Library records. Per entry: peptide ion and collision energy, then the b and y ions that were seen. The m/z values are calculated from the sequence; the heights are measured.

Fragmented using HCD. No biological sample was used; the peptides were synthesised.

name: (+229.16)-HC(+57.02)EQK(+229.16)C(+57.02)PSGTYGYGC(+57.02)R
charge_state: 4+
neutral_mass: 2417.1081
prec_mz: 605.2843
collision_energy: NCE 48
mz: [175.119, 184.118, 264.134, 328.655, 335.150, 367.229, 381.211, 392.171, 392.684, 434.555, 527.260, 555.234, 571.313, 612.256, 651.328, 656.302, 743.371, 771.882, 775.319, 784.361, 876.367, 933.388, 1020.420, 1117.473]
intensity: [44.0, 11.0, 19.0, 29.0, 7.0, 97.0, 29.0, 48.0, 23.0, 4.0, 24.0, 24.0, 46.0, 100.0, 19.0, 35.0, 4.0, 5.0, 29.0, 14.0, 6.0, 12.0, 6.0, 8.0]
assignment: ["y1", "b1++", "b2++", "b3++", "y2", "b1", "b5+++", "y3", "b4++", "b6+++", "b2", "y4", "b5++", "y5", "b6++", "b3", "b8++", "b9++", "y6", "b4", "y7", "y8", "y9", "y10"]

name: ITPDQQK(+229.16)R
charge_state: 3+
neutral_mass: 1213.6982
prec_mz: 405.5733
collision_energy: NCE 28
mz: [175.119, 215.139, 330.721, 394.751, 452.264, 500.790, 551.314]
intensity: [4.0, 8.0, 1.0, 27.0, 21.0, 100.0, 12.0]
assignment: ["y1", "b2", "y3++", "y4++", "y5++", "y6++", "y7++"]

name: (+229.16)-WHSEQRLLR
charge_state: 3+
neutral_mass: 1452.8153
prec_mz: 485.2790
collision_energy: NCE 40
mz: [175.119, 277.158, 288.203, 320.674, 343.227, 385.195, 401.287, 416.250, 449.224, 451.264, 519.794, 527.275, 553.308, 640.340, 769.383, 897.442, 901.521]
intensity: [100.0, 14.0, 9.0, 7.0, 19.0, 2.0, 14.0, 16.0, 2.0, 5.0, 12.0, 10.0, 13.0, 10.0, 5.0, 3.0, 3.0]
assignment: ["y1", "b2++", "y2", "b3++", "y5++", "b4++", "y3", "b1", "b5++", "y7++", "y8++", "b6++", "b2", "b3", "b4", "b5", "y7"]

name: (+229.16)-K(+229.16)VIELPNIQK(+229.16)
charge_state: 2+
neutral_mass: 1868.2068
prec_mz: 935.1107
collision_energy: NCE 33
mz: [376.276, 504.334, 521.357, 587.428, 617.418, 626.905, 683.447, 686.497, 747.476, 799.581, 828.514, 928.623, 941.598, 1041.707, 1070.641, 1183.725, 1252.803, 1282.793, 1365.887, 1493.946]
intensity: [81.0, 46.0, 7.0, 68.0, 15.0, 12.0, 12.0, 51.0, 12.0, 23.0, 100.0, 90.0, 36.0, 89.0, 24.0, 30.0, 17.0, 27.0, 16.0, 12.0]
assignment: ["y1", "y2", "b5++", "b1", "y3", "b7++", "b8++", "b2", "b9++", "b3", "y5", "b4", "y6", "b5", "y7", "y8", "b7", "y9", "b8", "b9"]

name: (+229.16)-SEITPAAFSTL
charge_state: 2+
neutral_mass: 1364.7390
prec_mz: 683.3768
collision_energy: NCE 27
mz: [132.102, 233.150, 320.182, 467.250, 559.329, 609.324, 660.377, 706.377, 828.466, 899.504, 1046.572, 1133.604]
intensity: [5.0, 32.0, 12.0, 7.0, 10.0, 6.0, 62.0, 10.0, 37.0, 100.0, 42.0, 18.0]
assignment: ["y1", "y2", "y3", "y4", "b3", "y6", "b4", "y7", "b6", "b7", "b8", "b9"]